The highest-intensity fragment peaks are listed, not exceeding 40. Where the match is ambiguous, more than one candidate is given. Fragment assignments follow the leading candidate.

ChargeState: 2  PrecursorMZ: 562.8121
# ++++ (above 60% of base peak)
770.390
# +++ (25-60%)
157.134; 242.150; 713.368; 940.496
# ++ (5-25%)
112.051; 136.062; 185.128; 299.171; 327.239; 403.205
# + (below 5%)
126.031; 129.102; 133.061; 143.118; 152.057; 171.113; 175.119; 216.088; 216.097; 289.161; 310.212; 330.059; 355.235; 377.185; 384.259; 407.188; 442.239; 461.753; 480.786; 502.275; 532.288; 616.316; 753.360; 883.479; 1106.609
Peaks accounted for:
* 143.118 = IG-CO internal
* 157.134 = a2
* 171.113 = IG internal
* 175.119 = y1
* 185.128 = b2
* 242.150 = b3
* 289.161 = y2
* 327.239 = a4
* 355.235 = b4
* 377.185 = y7-NH3²⁺
* 403.205 = y3
* 442.239 = y8²⁺
* 502.275 = y4
* 616.316 = y5
* 713.368 = y6
* 753.360 = y7-NH3
* 770.390 = y7
* 883.479 = y8
* 940.496 = y9
First choice: AIGLGPNVNNR
Chance of being right: 99%
Alternative assignments: nothing close
Modifications: none; Chemical formula: C47H81N17O15; Error: -0.1 ppm; Explained intensity: 87%; Bonds covered: 9 of 10; Protein match: Uncharacterized protein (A0A913YK56); Residues: 5537-5547; Residues the ladder does not order: A1-I2

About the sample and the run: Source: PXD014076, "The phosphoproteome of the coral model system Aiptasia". The sample was sourced from Exaiptasia diaphana. Sample conditions: material: whole anemones; extract: TiO2 phosphopeptide enrichment after high pH fractionation. Digestion was done with trypsin. Processing: isotope clusters collapsed and converted to charge 1; other peaks left as measured.